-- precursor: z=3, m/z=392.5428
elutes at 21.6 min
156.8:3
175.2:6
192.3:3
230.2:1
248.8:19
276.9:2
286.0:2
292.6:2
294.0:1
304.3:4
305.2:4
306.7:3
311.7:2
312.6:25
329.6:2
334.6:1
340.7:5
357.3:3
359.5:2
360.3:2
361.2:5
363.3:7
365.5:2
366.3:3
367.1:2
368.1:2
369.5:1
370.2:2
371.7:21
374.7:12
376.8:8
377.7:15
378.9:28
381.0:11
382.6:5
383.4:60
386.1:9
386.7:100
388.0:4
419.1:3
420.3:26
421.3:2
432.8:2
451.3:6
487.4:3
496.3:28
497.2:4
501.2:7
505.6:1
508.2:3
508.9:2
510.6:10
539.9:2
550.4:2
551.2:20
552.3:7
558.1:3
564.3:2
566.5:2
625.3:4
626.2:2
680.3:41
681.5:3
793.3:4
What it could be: {"[TMTpro]-DMELAHR": "confident, 99%"}
Modifications: a TMTpro tag on the N-terminus
Chemical formula: C43[13C]7H83N13[15N]2O15S
Calculated mass: 1174.6089 Da
Precursor error: -2.0 ppm
Intensity explained: 61%
Backbone bonds with an ion: 5 of 6
Protein's organism: Homo sapiens
Residues whose order the peaks leave open: A5-H6
Interpreted peaks:
156.8:3 unassigned
175.2:6 y1
192.3:3 unassigned
230.2:1 unassigned
248.8:19 y4++
276.9:2 unassigned
286.0:2 unassigned
292.6:2 unassigned
294.0:1 unassigned
304.3:4 unassigned
305.2:4 unassigned
306.7:3 unassigned
311.7:2 unassigned
312.6:25 unassigned
329.6:2 unassigned
334.6:1 unassigned
340.7:5 unassigned
357.3:3 unassigned
359.5:2 unassigned
360.3:2 unassigned
361.2:5 unassigned
363.3:7 unassigned
365.5:2 unassigned
366.3:3 unassigned
367.1:2 unassigned
368.1:2 unassigned
369.5:1 unassigned
370.2:2 unassigned
371.7:21 unassigned
374.7:12 unassigned
376.8:8 unassigned
377.7:15 unassigned
378.9:28 y6++
381.0:11 unassigned
382.6:5 unassigned
383.4:60 y3
386.1:9 unassigned
386.7:100 precursor-H2O+++
388.0:4 unassigned
419.1:3 unassigned
420.3:26 b1
421.3:2 b1 M+1
432.8:2 unassigned
451.3:6 unassigned
487.4:3 unassigned
496.3:28 y4
497.2:4 y4 M+1
501.2:7 unassigned
505.6:1 unassigned
508.2:3 unassigned
508.9:2 unassigned
510.6:10 unassigned
539.9:2 unassigned
550.4:2 unassigned
551.2:20 b2
552.3:7 b2 M+1
558.1:3 unassigned
564.3:2 unassigned
566.5:2 unassigned
625.3:4 y5
626.2:2 y5 M+1
680.3:41 b3
681.5:3 unassigned
793.3:4 b4

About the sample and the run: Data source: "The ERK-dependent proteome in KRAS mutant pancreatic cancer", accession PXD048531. Origin (species): Homo sapiens. The enzyme used for digestion was trypsin. Acquisition details: instrument Orbitrap Fusion Lumos, fragmentation CID. MS2 resolution: low (0.5 m/z tolerance).